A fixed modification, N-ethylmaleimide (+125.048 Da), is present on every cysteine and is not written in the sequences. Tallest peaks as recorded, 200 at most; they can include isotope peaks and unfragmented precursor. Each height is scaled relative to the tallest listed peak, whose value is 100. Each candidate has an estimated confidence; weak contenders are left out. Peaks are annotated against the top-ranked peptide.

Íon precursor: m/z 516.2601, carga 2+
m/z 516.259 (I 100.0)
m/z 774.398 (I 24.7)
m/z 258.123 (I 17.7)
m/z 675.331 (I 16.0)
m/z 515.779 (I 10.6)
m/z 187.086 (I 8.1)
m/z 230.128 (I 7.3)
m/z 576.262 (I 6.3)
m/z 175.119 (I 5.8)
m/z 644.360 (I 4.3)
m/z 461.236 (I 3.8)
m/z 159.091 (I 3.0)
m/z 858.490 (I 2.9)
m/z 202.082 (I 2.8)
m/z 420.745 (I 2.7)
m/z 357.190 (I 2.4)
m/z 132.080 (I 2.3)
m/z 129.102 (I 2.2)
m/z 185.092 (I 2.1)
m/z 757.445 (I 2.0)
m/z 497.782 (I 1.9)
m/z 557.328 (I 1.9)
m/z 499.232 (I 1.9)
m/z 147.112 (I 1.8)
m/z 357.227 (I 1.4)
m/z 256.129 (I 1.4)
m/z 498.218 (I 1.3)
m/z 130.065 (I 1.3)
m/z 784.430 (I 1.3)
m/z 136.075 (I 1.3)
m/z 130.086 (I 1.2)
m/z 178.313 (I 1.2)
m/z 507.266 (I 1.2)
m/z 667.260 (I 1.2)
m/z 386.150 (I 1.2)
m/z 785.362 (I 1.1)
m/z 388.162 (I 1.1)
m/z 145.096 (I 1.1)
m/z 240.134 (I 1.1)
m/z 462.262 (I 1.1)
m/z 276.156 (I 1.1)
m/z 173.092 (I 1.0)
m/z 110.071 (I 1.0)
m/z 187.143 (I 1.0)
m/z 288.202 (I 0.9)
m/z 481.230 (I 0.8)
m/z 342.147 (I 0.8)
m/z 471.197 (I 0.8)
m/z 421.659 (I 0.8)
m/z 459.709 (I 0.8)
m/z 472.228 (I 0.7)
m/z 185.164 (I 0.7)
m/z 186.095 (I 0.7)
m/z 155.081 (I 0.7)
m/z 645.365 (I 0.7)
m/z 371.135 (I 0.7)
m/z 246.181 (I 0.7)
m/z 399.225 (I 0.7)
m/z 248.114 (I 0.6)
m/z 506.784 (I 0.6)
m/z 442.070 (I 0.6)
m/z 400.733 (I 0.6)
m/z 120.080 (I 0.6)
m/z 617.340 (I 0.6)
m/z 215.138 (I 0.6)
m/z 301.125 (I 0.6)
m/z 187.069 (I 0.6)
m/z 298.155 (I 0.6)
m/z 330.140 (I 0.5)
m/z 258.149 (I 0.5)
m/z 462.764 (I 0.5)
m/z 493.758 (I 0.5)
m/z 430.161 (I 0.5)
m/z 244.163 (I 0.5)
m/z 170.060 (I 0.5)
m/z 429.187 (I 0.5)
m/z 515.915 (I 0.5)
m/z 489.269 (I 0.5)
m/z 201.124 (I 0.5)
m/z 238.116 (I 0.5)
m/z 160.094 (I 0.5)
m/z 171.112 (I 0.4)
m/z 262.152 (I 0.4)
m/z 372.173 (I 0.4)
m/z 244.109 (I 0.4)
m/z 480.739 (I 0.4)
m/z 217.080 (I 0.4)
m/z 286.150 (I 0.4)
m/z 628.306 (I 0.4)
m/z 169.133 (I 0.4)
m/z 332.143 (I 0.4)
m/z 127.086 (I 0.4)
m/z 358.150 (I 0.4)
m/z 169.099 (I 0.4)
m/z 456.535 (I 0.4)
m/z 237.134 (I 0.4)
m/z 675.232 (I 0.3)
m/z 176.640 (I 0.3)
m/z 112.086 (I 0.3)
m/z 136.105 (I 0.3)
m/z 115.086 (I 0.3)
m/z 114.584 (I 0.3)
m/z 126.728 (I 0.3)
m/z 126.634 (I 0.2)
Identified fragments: 147.112 -> y1 +K; 276.156 -> y2 +E; 461.236 -> y4 +GQ; 576.262 -> y5 +D; 675.331 -> y6 +V; 774.398 -> y7 +V; 480.739 -> y8^2 +W; 258.123 -> b2 +AW; 357.190 -> b3 +V; 628.306 -> b6 +VDG; 129.102 -> y1-18; 130.086 -> y1-17; 258.149 -> y2-18; 472.228 -> y8-17^2; 230.128 -> a2; 516.259 -> prec^2; 159.091 -> immonium W; 160.094 -> immonium W 13C
Peptide candidates:
1. AWVVDGQEK, probability 99%
Modified residues: none
Theoretical neutral mass: 1030.5084 Da
Precursor mass error: -2.6 ppm
Bond coverage: 8 of 8
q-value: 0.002
Precursor neutral mass: 1030.506 Da
Order taken from the database: none

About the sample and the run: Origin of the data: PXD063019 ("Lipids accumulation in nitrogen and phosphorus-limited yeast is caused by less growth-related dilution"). Species in the dataset: Yarrowia lipolytica and Rhodotorula toruloides. Conditions of this sample: strain: IFO0880; material: cells; method: label-free data-dependent acquisition, Orbitrap Fusion Lumos. Enzymatic digestion was performed using trypsin. Fragmentation technique: HCD.